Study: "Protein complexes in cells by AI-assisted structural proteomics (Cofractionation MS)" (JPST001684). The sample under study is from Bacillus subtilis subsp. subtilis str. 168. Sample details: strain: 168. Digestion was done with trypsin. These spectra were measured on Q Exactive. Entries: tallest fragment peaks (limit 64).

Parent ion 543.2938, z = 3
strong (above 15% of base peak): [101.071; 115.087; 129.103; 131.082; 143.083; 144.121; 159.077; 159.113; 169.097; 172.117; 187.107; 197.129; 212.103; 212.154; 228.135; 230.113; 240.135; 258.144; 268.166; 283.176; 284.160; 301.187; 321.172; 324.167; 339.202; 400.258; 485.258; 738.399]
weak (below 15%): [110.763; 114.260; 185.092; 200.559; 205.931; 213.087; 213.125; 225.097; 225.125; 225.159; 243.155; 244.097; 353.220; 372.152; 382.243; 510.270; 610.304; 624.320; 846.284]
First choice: (-17.03)-QIGVSVSHVPHSNRK (confidence 0.60)
Neutral mass: 1626.860 Da
Marked peaks: 197.13 (a2); 738.40 (y6); 129.10 (y1-H2O); 101.07 (imm. Q); 485.26 (b10-H2O 2+); 321.17 (y5 2+); 624.32 (y5-NH3); 225.13 (b2)